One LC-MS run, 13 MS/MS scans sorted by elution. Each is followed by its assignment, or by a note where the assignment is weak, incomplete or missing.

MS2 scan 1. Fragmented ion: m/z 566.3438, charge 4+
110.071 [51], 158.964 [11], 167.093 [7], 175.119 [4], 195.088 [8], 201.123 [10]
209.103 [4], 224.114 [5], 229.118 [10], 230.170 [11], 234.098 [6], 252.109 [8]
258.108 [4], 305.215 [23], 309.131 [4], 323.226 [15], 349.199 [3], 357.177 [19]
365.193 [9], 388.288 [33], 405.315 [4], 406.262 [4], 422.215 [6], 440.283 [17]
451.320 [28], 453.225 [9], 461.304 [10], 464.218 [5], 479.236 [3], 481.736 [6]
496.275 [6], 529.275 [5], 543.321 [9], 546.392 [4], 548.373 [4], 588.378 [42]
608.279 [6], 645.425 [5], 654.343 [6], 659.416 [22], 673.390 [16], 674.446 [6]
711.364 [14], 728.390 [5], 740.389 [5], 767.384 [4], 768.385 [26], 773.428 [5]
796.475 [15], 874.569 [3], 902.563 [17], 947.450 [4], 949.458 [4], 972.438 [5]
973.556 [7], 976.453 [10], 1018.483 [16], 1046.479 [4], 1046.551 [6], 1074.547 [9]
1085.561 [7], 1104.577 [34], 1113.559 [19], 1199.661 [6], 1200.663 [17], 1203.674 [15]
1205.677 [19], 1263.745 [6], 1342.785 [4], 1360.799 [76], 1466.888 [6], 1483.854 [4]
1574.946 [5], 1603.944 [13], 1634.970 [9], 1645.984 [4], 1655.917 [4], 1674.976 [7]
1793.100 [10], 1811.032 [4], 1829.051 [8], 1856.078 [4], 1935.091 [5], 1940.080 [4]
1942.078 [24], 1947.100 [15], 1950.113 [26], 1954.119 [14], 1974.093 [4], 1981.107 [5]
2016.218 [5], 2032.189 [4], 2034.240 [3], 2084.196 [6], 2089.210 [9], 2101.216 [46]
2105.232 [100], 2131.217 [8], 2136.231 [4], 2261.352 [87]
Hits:
1) [+304.2071]-VEQLK[+304.2071]PYHAHK[+304.2071] (prob. 35%)
2) anything else (prob. 65%)
Peak labels:
110.071	imm. H
305.215	intact tag
451.320	y1
588.378	y2
659.416	y3
796.475	y4
1466.888	b7
1603.944	b8
1674.976	b9

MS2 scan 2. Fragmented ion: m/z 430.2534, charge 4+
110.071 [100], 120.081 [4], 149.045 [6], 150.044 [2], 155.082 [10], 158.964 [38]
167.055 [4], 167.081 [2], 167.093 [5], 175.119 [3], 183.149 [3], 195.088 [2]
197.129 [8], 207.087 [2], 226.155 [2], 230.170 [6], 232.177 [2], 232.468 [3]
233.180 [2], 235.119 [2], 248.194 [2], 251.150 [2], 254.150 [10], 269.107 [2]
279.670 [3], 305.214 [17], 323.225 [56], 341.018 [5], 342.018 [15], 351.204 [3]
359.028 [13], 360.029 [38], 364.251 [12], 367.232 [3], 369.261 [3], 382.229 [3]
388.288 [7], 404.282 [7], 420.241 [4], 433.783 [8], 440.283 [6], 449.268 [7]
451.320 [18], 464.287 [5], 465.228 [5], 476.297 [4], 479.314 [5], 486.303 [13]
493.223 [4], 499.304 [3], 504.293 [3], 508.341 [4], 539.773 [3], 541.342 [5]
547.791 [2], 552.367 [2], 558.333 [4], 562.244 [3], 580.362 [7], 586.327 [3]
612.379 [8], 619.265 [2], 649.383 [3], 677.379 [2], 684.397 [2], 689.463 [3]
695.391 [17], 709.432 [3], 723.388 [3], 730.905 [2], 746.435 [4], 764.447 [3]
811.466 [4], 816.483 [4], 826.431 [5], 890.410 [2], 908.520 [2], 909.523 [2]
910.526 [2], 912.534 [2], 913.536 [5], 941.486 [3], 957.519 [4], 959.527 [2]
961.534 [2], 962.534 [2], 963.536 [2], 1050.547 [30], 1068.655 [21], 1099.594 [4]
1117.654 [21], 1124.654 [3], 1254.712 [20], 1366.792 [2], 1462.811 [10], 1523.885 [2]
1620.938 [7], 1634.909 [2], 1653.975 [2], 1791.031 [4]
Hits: none found

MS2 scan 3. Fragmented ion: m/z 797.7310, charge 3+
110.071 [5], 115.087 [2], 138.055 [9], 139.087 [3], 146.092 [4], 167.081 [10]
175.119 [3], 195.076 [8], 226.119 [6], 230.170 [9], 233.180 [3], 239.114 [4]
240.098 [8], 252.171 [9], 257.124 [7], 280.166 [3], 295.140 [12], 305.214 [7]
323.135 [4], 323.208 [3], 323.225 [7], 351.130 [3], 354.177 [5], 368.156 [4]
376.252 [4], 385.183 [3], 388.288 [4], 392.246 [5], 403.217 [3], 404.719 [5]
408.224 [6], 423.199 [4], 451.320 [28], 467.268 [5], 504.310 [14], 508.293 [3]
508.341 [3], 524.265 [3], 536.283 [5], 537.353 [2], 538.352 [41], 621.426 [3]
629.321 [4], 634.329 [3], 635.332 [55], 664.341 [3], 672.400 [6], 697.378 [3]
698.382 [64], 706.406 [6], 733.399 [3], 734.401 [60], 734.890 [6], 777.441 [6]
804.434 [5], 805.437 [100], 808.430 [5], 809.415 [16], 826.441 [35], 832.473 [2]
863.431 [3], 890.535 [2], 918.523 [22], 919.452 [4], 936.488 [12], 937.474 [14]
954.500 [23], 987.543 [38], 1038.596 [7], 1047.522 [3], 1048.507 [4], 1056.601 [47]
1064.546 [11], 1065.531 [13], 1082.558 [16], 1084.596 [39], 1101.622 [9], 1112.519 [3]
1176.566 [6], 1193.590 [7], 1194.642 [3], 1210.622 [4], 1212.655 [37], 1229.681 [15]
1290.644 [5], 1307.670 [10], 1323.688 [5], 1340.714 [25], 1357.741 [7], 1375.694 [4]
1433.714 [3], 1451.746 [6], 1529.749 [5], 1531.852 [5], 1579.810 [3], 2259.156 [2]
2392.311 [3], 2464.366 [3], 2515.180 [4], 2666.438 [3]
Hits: unknown

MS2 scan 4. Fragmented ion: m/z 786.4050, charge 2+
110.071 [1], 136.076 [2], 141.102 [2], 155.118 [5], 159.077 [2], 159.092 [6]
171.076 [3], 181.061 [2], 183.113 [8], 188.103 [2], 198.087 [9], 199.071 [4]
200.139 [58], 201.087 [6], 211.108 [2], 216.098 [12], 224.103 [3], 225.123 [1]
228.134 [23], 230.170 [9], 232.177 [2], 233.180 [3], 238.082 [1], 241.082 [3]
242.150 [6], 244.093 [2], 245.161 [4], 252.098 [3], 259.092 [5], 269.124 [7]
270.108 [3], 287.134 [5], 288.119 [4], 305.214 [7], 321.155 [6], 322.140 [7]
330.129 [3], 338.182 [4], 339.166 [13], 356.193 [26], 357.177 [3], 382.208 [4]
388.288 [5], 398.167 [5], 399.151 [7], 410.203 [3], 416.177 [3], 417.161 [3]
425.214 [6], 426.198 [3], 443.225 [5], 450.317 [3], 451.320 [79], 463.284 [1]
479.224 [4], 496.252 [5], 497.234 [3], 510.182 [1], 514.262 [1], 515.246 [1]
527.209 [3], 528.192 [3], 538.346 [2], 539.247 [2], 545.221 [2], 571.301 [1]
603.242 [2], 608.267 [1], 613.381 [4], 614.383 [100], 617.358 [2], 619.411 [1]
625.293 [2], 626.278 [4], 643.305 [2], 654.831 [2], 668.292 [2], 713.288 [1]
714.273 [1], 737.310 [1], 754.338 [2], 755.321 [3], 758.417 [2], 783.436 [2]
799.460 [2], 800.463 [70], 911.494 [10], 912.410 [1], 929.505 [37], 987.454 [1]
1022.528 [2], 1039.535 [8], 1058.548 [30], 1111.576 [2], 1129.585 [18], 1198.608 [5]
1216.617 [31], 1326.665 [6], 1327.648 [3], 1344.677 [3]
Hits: no reliable match

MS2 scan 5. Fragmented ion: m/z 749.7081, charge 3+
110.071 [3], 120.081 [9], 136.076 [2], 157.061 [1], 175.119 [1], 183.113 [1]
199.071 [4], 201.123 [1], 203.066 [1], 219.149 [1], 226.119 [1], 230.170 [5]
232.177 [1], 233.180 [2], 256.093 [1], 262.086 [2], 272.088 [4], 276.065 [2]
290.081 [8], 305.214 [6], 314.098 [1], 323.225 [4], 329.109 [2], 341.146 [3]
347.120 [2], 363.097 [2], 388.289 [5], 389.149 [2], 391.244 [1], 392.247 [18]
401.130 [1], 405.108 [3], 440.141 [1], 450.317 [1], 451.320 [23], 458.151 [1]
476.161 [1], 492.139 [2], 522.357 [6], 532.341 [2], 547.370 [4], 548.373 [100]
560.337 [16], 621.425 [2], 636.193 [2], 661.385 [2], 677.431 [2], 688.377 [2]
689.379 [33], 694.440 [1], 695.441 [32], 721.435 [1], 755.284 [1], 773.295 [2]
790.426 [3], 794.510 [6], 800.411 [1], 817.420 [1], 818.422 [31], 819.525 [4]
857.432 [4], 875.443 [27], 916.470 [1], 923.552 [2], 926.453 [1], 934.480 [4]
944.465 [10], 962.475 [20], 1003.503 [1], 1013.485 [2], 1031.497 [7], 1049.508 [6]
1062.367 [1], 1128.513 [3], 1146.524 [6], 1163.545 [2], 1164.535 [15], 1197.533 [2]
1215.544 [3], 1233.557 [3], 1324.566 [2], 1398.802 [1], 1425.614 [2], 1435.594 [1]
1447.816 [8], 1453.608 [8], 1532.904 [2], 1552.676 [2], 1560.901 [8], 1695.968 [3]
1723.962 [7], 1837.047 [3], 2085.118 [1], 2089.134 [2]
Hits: unidentified

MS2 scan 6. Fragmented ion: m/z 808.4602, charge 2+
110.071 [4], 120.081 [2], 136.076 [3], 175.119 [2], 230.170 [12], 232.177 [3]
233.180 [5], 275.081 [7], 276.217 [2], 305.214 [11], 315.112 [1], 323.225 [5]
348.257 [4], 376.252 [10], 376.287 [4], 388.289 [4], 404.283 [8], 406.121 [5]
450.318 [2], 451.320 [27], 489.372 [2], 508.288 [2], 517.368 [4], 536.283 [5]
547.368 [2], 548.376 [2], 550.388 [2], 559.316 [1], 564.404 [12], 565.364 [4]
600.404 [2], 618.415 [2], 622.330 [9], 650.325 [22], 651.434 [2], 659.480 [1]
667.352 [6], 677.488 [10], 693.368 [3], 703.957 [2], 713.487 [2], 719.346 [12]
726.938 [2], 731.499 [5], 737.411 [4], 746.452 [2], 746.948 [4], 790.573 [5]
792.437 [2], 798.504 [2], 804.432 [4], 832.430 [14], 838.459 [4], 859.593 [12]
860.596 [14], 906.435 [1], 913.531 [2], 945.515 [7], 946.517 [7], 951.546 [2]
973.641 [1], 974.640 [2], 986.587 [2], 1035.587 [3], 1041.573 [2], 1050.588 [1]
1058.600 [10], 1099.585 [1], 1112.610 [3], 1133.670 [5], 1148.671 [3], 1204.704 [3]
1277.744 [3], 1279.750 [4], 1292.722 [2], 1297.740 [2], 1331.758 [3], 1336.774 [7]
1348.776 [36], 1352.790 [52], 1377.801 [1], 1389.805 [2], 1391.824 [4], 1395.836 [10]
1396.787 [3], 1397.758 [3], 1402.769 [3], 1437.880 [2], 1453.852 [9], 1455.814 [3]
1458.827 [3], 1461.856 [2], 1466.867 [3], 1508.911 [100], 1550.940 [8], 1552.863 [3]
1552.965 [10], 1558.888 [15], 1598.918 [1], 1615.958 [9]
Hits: none found

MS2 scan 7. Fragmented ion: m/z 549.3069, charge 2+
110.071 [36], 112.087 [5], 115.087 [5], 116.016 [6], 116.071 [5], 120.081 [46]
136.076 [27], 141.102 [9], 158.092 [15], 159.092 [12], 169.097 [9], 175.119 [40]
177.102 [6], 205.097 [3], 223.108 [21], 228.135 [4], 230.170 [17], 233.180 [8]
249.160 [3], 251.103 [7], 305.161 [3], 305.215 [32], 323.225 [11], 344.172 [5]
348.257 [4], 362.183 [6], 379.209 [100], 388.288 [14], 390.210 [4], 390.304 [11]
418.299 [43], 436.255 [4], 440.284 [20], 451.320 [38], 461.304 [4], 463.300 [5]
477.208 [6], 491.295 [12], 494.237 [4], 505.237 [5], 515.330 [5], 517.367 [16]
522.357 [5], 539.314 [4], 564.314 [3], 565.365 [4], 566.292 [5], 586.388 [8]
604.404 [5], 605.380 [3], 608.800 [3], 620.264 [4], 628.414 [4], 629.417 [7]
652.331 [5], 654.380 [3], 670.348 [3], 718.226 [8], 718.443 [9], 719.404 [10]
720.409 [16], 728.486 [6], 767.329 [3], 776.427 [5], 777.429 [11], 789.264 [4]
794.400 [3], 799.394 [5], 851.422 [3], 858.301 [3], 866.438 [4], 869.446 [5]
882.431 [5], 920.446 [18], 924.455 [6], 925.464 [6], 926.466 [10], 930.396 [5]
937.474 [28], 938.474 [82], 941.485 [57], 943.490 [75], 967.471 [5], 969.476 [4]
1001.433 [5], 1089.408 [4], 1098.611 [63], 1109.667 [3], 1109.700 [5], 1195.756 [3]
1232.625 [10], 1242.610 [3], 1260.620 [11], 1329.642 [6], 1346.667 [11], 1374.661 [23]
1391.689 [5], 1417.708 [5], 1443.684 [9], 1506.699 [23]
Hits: no peptide assigned

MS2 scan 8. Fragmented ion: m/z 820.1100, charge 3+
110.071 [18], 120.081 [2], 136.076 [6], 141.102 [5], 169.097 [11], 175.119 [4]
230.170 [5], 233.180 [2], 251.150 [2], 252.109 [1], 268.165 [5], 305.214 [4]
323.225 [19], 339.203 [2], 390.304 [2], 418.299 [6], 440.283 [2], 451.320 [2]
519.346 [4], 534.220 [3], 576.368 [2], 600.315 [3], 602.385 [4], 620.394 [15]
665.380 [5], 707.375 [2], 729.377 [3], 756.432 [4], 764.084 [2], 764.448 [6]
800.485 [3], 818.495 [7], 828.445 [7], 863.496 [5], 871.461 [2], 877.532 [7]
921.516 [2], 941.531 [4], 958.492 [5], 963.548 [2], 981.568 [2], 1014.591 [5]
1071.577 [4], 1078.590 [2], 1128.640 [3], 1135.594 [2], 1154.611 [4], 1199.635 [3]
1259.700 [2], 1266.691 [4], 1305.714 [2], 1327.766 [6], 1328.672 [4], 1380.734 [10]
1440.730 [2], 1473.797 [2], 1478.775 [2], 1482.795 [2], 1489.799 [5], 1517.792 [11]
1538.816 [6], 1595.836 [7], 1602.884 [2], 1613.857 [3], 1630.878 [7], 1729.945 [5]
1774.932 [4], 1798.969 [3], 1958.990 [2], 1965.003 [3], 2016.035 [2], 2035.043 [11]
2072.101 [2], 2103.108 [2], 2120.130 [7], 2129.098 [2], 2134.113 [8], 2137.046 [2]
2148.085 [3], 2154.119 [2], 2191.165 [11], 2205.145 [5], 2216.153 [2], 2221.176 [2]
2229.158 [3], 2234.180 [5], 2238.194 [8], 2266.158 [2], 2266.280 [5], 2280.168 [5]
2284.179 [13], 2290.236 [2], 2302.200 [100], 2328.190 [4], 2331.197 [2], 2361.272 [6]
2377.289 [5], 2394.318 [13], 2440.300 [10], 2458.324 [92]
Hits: unknown

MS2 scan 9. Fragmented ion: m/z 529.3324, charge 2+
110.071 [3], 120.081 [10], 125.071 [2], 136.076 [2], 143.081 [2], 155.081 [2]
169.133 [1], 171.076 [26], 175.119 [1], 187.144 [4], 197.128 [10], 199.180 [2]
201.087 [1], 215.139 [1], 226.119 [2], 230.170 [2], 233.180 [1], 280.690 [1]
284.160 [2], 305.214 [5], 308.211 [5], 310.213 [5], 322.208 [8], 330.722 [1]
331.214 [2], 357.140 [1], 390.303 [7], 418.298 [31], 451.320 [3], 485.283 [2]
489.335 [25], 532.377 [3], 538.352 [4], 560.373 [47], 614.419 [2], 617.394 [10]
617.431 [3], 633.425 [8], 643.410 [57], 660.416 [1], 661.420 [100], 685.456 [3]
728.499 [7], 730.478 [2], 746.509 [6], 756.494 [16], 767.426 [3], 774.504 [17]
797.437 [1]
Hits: no peptide assigned

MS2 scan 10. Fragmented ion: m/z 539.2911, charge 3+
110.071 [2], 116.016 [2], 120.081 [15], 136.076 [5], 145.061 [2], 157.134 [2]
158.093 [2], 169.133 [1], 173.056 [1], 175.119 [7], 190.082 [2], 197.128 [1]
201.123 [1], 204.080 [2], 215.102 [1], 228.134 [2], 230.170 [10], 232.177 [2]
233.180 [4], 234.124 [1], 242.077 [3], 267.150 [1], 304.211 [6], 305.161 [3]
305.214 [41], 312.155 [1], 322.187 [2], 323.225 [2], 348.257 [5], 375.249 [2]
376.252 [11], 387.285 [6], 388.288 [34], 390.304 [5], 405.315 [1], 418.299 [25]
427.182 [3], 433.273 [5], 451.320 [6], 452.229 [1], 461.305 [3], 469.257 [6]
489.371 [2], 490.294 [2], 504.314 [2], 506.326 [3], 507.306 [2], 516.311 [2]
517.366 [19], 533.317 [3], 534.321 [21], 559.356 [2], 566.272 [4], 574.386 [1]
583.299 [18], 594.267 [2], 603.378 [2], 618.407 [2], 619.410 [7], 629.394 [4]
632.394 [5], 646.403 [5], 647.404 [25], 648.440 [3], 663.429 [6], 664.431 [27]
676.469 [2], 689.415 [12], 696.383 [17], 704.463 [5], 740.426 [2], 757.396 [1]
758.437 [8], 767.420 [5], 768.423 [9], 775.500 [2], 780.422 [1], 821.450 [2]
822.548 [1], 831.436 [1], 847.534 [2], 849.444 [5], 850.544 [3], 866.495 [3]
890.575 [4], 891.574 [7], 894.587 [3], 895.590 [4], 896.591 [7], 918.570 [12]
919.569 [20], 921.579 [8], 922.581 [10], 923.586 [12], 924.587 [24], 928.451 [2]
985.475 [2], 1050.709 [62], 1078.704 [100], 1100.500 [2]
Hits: unidentified

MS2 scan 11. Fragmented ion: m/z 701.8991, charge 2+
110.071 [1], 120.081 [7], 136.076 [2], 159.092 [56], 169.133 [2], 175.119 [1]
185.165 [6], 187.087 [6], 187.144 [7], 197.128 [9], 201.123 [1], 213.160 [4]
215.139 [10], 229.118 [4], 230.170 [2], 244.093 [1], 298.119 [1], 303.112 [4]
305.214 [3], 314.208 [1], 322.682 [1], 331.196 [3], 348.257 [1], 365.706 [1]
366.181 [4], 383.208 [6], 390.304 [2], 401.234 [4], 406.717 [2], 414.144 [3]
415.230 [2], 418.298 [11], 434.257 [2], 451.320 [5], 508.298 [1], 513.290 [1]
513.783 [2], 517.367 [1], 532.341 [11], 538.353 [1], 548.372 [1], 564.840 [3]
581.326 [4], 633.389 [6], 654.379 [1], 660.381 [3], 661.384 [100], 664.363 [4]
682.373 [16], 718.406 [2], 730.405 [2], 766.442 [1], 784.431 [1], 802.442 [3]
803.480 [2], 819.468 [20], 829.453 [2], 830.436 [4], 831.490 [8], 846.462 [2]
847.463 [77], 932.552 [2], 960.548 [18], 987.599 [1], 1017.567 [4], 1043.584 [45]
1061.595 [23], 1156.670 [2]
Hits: unassigned

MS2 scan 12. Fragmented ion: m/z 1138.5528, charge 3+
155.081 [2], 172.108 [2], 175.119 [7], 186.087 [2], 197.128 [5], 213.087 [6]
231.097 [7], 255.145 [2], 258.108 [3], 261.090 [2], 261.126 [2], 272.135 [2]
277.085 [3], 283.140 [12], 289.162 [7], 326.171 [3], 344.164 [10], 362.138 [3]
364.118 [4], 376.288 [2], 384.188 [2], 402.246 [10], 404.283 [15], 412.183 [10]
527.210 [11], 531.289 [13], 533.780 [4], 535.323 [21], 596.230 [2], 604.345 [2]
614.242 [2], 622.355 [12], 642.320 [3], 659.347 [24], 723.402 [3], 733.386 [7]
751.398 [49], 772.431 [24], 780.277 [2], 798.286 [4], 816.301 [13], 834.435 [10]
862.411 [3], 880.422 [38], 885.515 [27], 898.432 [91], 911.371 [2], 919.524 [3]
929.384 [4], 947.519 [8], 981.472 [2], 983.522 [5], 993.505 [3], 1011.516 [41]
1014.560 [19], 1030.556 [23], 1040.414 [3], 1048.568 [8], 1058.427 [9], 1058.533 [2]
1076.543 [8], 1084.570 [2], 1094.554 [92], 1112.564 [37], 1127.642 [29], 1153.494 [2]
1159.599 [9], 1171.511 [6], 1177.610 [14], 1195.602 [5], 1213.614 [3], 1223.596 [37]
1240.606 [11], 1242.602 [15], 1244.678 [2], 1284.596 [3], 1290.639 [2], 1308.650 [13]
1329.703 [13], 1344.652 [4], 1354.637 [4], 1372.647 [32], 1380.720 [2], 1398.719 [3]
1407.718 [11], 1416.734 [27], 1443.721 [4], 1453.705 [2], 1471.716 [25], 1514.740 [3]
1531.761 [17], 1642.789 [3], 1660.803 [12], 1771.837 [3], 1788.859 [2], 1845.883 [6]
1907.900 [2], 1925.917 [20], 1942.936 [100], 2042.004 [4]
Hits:
1) [+304.2071]-VMSEM[+15.9949]LTEMVPGQEDSSDLELLQELNR (prob. 99%)
Modified residues: a TMTpro tag on the N-terminus and oxidation on M5; Explained intensity: 86%
Peak labels:
155.081	internal PG
175.119	y1
186.087	internal GQ
197.128	internal VP
213.087	internal TE-H2O
231.097	internal TE
258.108	internal QE
261.090	internal EM
261.126	internal M[+15.9949]L
272.135	y2-NH3
277.085	internal EM[+15.9949]
283.140	internal PGQ
289.162	y2
362.138	internal TEM
364.118	internal SEM[+15.9949]
376.288	a1
402.246	y3
404.283	b1
412.183	internal PGQE
527.210	internal PGQED
531.289	y4
535.323	b2
604.345	b3-H2O
614.242	internal PGQEDS
622.355	b3
642.320	y5-NH3
659.347	y5
723.402	a4
733.386	b4-H2O
751.398	b4
772.431	y6
834.435	b5-CH4SO
880.422	b5-H2O
885.515	y7
898.432	b5
947.519	b6-CH4SO
983.522	a6
993.505	b6-H2O
1011.516	b6
1014.560	y8
1048.568	b7-CH4SO
1084.570	a7
1094.554	b7-H2O
1112.564	b7
1127.642	y9
1177.610	b8-CH4SO
1223.596	b8-H2O
1308.650	b9-CH4SO
1329.703	y11
1344.652	a9
1354.637	b9-H2O
1372.647	b9
1398.719	y12-H2O
1407.718	b10-CH4SO
1416.734	y12
1443.721	a10
1453.705	b10-H2O
1471.716	b10
1514.740	y13-NH3
1531.761	y13
1642.789	y14-H2O
1660.803	y14
1771.837	y15-NH3
1788.859	y15
1845.883	y16
1925.917	y17-NH3
1942.936	y17
2042.004	y18

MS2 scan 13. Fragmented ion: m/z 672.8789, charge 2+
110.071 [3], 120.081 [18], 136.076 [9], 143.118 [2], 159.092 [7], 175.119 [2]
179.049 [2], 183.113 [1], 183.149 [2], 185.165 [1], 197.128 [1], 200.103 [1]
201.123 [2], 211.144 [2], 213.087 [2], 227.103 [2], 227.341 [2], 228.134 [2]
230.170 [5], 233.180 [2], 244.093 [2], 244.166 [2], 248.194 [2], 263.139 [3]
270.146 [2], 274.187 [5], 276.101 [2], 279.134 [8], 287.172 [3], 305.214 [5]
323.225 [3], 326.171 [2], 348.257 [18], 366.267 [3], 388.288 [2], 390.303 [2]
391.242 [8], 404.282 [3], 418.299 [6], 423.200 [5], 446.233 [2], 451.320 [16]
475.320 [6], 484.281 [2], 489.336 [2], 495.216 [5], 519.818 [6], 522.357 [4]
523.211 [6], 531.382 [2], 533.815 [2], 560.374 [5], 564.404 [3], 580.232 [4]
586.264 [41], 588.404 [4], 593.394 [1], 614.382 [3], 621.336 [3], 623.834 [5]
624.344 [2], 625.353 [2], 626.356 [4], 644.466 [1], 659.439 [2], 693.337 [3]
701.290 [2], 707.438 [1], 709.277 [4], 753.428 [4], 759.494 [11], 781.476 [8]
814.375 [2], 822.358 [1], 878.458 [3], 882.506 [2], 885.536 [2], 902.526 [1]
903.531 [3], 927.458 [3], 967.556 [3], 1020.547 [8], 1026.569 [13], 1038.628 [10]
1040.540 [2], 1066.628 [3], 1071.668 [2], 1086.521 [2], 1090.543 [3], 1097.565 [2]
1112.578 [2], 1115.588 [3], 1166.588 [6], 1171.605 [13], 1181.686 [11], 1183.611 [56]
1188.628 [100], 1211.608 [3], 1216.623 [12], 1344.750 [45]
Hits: no confident match

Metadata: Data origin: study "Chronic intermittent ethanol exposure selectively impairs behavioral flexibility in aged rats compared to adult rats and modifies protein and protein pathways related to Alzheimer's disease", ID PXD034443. Source species: Rattus norvegicus. Recorded for this sample: material: hippocampus; time: young adult (8 weeks old at start); tmt mix: ethanol gavage and water gavage rats; fraction: 14. The protease here was trypsin. Instrument | Q Exactive HF.